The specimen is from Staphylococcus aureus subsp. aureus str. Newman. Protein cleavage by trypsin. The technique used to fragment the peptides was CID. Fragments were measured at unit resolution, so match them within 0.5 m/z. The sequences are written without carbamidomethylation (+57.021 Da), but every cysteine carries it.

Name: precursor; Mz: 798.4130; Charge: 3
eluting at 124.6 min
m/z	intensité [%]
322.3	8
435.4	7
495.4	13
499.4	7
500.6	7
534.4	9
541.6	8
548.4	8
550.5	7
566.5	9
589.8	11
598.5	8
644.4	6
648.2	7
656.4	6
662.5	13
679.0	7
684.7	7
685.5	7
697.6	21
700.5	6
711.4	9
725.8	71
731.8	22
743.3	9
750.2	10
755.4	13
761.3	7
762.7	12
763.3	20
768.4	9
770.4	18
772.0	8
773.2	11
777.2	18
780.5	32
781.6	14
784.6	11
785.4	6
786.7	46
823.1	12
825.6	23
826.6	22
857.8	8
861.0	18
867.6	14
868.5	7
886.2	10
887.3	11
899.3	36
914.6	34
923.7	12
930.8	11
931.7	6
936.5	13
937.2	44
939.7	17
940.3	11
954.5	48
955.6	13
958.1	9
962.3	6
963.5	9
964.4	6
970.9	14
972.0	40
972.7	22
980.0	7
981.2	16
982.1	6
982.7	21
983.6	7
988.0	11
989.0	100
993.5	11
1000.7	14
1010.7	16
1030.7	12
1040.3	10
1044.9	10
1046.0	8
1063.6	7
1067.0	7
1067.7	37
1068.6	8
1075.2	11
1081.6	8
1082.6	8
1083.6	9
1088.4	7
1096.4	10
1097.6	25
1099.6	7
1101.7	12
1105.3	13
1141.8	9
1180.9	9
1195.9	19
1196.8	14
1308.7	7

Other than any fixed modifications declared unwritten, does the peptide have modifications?
Yes. Mods: a heavy SILAC label on K4 and a heavy SILAC label on R20.

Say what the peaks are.
y2 322.3
y3 435.4
b10-H2O++ 541.6
y4 or b5-H2O 548.4
b10++ 550.5
b5 566.5
y9++ 598.5
y10++ 648.2
y5 662.5
y11++ 697.6
y12++ 755.4
b7-H2O 768.4
b7 786.7
y6 825.6
b8-H2O 867.6
y14++ 886.2
y15++ 914.6
b16++ 923.7
y7 954.5
y7 isotope 955.6
y16++ 972.0
b9 1000.7
y17++ 1040.3
y8 1067.7
y8 isotope 1068.6
b10 1099.6
b19++ 1105.3
y9 1195.9
y9 isotope 1196.8
b12-H2O 1308.7

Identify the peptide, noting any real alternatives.
EANK[+8.0142]DGYVDVVQLEYNLLHR[+10.0083] 99%

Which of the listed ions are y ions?
y2, y3, y5, y6, y7, y8, y9, y10, y11, y12, y14, y15, y16 and y17.